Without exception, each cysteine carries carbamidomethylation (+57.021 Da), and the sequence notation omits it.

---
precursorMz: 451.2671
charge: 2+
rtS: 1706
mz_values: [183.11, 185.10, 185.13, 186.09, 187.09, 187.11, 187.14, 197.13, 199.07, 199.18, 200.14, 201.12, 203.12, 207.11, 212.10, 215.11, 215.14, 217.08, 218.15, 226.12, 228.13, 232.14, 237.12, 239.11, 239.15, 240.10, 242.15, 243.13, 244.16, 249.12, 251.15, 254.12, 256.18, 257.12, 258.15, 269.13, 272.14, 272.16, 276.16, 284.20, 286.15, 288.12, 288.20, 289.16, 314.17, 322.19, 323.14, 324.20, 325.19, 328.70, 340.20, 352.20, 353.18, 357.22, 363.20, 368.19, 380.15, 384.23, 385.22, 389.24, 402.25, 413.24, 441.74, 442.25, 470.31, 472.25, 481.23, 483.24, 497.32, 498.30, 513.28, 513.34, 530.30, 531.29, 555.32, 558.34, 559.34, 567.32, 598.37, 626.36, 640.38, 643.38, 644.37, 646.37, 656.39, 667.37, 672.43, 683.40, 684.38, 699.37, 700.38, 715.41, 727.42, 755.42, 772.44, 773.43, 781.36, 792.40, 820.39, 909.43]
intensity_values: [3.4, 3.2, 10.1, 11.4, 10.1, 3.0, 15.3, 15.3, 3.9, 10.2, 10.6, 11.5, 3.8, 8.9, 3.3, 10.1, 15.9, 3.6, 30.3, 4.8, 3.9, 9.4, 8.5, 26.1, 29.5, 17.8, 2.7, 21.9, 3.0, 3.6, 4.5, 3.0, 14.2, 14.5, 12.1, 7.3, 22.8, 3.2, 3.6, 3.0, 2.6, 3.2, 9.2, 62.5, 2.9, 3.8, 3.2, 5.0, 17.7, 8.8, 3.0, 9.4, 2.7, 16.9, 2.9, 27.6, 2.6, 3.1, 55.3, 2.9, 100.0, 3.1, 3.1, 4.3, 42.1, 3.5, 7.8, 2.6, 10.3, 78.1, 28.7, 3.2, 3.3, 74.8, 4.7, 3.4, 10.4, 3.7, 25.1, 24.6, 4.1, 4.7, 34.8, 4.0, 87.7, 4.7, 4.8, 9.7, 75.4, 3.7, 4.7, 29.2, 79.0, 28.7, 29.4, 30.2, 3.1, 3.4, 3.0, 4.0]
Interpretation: VRELWAK (prob. 95%)
Share of listed intensity explained: 39%; Bond coverage: 5 of 6; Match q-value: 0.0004; Order taken from the database: V1-R2
Ion assignments: y2-H2O at 200.14; y2-NH3 at 201.12; y2 at 218.15; b2-NH3 at 239.15; b2 at 256.18; a3 at 357.22; b3-NH3 at 368.19; b3 at 385.22; a4 at 470.31; b4 at 498.30; a5 at 656.39; b5-NH3 at 667.37; b5 at 684.38; a6 at 727.42; b6 at 755.42
Likely also present: QGALEIGGR, charge 2, m/z 450.75; its peaks: b2 at 186.09; y2 at 232.14; b3 at 257.12; y3 at 289.16; y4 at 402.25; y5 at 531.29; y6 at 644.37; y7 at 715.41; y8 at 772.44

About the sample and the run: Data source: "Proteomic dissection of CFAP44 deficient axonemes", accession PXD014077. The sample was sourced from Leishmania mexicana MHOM/GT/2001/U1103. Experimental condition: strain: MHOM/GT/2001/U1103 Cas9 T7; material: flagellar skeletons (axonemes) of promastigotes; genotype: parental (Cas9 T7); extract: detergent- and salt-insoluble flagellar skeleton fraction. Digest: trypsin. Instrument and fragmentation method: Q Exactive, HCD.